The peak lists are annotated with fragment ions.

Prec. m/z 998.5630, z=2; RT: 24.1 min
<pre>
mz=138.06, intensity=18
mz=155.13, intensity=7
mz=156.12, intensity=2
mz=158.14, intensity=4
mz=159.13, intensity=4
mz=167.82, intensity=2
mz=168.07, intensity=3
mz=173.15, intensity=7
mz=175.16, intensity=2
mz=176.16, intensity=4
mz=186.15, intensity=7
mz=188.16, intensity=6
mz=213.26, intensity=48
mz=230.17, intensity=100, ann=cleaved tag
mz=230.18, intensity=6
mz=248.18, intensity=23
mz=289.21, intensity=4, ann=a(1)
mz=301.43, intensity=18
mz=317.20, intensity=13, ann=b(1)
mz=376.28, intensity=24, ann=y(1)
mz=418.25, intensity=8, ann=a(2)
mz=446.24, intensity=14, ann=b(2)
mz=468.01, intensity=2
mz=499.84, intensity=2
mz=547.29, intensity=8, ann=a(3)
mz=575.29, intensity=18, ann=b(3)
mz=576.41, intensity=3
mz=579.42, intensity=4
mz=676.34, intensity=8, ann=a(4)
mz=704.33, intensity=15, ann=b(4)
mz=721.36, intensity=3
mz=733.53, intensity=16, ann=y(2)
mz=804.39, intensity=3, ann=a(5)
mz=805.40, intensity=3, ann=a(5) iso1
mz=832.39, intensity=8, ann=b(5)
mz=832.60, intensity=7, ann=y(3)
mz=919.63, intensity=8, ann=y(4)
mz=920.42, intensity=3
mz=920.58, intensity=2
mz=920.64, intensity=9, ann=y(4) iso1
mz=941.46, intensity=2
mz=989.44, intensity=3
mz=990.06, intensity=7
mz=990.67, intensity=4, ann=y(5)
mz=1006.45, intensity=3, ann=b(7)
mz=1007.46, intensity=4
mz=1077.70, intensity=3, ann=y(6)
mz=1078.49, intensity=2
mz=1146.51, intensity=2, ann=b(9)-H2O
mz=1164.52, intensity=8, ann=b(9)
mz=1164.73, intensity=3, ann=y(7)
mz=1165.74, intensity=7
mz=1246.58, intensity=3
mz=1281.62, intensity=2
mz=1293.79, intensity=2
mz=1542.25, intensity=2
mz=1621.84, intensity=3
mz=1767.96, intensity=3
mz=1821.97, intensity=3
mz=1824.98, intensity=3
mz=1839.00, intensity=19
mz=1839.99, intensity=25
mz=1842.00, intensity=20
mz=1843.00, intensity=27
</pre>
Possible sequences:
- [TMT6plex]-SEEEQSSASVK[TMT6plex]K[TMT6plex], 99%
Elemental formula: C76[13C]12H149N18[15N]3O30; Calculated monoisotopic mass: 1995.1093 Da; Precursor error: +1.1 ppm; Species: Mus musculus

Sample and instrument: Species sampled: Mus musculus. Recorded for this sample: run type: fraction series; material: hippocampus; time: 12 months of age; extract: RIPA-insoluble fraction (8 M urea, 2% SDS); tmt mix: wild type and N40K transgenic; fraction: 33. Proteolysis was carried out with trypsin. Which instrument and fragmentation? Q Exactive HF and HCD.